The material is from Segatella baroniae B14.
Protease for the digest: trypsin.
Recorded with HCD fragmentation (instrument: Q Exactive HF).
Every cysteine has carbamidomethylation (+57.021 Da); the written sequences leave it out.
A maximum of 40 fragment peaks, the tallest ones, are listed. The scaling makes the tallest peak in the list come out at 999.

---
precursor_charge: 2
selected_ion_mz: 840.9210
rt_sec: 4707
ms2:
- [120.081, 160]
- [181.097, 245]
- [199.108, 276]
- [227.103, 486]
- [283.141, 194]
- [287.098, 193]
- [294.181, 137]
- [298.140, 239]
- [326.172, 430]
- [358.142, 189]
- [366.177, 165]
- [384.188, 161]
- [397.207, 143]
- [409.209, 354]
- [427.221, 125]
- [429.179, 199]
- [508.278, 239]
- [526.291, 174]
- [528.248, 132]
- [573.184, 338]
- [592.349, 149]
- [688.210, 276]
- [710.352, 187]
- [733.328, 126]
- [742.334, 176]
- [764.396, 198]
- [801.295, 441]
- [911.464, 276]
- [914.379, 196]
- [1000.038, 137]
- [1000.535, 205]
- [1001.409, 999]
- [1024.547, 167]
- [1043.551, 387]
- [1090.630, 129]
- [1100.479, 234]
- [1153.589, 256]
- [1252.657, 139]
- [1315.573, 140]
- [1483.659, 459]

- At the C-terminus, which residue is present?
  K = lysine.

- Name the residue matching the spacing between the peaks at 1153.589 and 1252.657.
  Delta = 99.068; match: valine (V) (residue mass 99.068).

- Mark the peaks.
  592.349: y5; 764.396: y7 +GD; 911.464: y8 +F; 1024.547: y9 +I; 1153.589: y10 +E; 1252.657: y11 +V; 358.142: b3 +MPE; 429.179: b4 +A; 528.248: b5 +V; 120.081: imm F

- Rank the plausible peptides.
  MPEAVEIFGDGFIQK
ID confidence: 99%